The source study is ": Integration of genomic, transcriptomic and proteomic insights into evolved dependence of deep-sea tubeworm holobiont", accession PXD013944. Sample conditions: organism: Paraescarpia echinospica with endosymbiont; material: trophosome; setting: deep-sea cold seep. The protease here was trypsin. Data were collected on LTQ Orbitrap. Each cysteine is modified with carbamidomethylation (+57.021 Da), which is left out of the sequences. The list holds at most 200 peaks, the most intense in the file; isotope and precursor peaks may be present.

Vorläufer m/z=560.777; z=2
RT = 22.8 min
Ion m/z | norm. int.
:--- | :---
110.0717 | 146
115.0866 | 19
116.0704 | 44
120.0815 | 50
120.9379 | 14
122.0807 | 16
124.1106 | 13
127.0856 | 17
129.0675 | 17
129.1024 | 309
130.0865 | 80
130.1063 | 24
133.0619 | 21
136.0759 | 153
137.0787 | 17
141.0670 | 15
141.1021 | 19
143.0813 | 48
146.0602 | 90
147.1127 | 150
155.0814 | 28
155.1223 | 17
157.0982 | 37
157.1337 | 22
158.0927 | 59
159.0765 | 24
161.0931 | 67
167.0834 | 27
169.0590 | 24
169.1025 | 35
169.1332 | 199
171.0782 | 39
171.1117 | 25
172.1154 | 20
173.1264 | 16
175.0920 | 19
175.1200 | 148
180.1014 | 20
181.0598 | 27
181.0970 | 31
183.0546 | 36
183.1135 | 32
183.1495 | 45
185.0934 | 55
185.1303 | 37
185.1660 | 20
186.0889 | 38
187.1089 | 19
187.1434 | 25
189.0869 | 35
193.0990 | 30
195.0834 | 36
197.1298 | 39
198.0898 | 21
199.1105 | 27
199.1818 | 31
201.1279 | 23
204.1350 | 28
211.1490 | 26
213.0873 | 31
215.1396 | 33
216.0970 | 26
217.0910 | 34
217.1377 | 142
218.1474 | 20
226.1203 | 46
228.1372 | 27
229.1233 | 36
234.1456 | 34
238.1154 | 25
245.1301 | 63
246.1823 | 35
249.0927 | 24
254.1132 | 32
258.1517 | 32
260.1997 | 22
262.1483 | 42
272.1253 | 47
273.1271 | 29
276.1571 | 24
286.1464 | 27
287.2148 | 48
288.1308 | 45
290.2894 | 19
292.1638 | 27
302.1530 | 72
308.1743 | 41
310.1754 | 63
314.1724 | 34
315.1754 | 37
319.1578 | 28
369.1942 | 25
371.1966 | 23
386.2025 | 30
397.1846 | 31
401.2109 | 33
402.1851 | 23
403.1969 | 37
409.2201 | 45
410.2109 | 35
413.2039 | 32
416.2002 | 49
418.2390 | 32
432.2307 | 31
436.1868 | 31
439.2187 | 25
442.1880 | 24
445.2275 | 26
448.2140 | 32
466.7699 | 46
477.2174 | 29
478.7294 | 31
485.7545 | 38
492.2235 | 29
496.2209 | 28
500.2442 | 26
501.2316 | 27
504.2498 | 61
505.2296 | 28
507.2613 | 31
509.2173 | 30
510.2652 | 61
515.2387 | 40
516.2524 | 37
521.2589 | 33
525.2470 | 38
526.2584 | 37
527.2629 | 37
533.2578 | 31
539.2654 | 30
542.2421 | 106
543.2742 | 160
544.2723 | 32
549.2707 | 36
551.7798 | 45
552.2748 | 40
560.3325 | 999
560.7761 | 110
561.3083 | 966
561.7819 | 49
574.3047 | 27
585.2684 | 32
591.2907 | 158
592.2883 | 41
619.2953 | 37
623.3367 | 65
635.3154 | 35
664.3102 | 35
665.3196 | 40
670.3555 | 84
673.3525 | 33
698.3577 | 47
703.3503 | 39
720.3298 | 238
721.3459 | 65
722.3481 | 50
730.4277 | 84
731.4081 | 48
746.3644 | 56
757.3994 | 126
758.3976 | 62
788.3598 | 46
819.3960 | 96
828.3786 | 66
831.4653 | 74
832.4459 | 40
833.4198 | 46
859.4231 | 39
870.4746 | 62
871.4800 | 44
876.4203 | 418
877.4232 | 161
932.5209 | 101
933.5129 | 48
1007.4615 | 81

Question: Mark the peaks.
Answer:
158.0927  y1-NH3
175.1200  y1
217.1377  a2
245.1301  b2
302.1530  b3
403.1969  y4
504.2498  y5
551.7798  parent-H2O++
560.7761  parent++
591.2907  y6
592.2883  y6 isotope
720.3298  y7
819.3960  y8
876.4203  y9
877.4232  y9 isotope
1007.4615  y10

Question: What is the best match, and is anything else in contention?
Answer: LMGVESTGNGR
P(correct): 99%

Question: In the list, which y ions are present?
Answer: y1, y4, y5, y6, y7, y8, y9 and y10.

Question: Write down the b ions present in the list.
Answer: b2 and b3.